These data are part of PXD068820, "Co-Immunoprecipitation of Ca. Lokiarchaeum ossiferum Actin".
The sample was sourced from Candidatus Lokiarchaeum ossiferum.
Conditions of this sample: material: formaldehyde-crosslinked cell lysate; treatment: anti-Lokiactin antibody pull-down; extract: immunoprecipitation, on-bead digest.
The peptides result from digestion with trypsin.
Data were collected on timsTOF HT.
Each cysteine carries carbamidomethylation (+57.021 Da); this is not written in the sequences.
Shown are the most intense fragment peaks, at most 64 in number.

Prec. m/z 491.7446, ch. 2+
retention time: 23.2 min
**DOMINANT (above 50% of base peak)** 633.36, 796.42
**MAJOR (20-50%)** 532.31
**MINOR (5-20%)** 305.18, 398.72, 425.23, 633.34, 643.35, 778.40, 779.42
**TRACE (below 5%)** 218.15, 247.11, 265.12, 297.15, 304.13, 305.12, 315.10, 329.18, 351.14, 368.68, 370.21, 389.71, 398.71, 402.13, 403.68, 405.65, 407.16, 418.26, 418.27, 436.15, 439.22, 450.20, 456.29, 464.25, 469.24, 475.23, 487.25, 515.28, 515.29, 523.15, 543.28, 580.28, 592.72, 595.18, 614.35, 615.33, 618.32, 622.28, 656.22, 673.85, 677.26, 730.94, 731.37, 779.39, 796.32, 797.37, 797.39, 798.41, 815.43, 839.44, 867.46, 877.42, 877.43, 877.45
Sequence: DAYTNISAK (0.99)
Formula: C42H67N11O16; Theoretical neutral mass: 981.4767 Da; Precursor mass error: -2.1 ppm; Matched intensity: 63%; Backbone bonds with an ion: 6 of 8; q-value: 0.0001; Source protein: DRTGG domain-containing protein (NEF87_001704, A0ABY6HSH7); Precursor neutral mass: 981.475 Da; Residues the ladder does not order: S7-K9
Matched peaks: y3 (305.18), y7-H2O++ (389.71), y7++ (398.72), y4 (418.27), y8-H2O++ (425.23), internal AYTN (450.20), y5-NH3 (515.28), y5 (532.31), y6 (633.36), y7-H2O (778.40), y7-NH3 (779.39), y7 (796.42), y8 (867.46)